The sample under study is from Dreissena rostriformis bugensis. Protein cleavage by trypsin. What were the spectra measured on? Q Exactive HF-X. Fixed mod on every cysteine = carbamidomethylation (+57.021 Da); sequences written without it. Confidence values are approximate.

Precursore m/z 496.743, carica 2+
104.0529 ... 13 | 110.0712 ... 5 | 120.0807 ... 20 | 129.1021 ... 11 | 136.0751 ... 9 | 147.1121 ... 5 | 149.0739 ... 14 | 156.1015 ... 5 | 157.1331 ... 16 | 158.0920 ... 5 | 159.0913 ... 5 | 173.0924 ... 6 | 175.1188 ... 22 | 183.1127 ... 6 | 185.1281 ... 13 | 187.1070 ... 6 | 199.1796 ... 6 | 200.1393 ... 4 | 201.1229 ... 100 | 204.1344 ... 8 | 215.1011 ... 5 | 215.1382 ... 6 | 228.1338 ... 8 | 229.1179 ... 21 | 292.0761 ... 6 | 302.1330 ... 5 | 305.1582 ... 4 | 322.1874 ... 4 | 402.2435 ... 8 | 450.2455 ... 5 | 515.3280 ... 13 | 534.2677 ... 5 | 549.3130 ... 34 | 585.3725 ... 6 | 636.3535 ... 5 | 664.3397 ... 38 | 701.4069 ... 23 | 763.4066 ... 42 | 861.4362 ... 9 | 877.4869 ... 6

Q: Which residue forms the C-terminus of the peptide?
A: Arginine, i.e. R.

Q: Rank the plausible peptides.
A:
* MCWILNR (confidence 0.99)

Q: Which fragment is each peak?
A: 104.0529 immonium M, 158.0920 y1-NH3, 159.0913 immonium W, 175.1188 y1, 292.0761 b2, 402.2435 y3, 515.3280 y4, 701.4069 y5, 861.4362 y6